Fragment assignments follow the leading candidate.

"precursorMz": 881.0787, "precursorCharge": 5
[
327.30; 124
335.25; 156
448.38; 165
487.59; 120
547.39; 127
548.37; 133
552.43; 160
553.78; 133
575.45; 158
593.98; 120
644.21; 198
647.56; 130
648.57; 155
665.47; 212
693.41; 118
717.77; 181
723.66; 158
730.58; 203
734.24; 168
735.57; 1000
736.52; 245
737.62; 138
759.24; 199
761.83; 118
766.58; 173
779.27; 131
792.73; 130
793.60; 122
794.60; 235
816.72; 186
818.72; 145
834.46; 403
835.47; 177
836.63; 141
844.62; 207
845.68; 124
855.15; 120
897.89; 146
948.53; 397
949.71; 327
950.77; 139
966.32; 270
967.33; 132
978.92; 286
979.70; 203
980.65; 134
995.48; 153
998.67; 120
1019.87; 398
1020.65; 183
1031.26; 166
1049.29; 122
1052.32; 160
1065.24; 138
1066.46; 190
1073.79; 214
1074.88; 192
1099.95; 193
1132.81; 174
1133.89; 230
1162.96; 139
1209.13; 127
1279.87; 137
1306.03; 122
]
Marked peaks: y3 (335.25); y4 (448.38); y5 (547.39); b5 (552.43); b6-H2O (647.56); y6 (648.57); b6 (665.47); y7 (735.57); y7+i (736.52); b13²⁺ (759.24); y8 (834.46); y8+i (835.47); y9 (948.53); y18²⁺ (966.32); b17²⁺ or b9 (978.92); y10 (1019.87); b18²⁺ (1052.32); b10-H2O (1073.79); y21²⁺ (1099.95); y11 (1132.81); b11 (1162.96); y12 (1279.87)
Proposed peptides:
  LLSHTLLVTLAC(cam)H(cam)LPNDFTPAVHASLDKFLANVSTVLTSK (prob. 0.20)
  LLSHTLLVTLAC(cam)HLPNDFTPAVH(cam)ASLDKFLANVSTVLTSK (prob. 0.15)
  LLSHTLLVTLAC(cam)HLPND(cam)FTPAVHASLDKFLANVSTVLTSK (prob. 0.15)
  LLSHTLLVTLAC(cam)HLPNDFTPAVHASLDK(cam)FLANVSTVLTSK (prob. 0.10)

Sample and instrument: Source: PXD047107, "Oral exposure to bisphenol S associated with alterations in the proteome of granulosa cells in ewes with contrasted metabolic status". Sample from Ovis aries. Sample details: strain: Ile-de-France; material: granulosa cells from preovulatory follicles; fraction: gel band 4. Enzymatic digestion was performed using trypsin. Mass spectrometer: LTQ Orbitrap Velos. The fragment scans are low resolution (about ±0.5 m/z).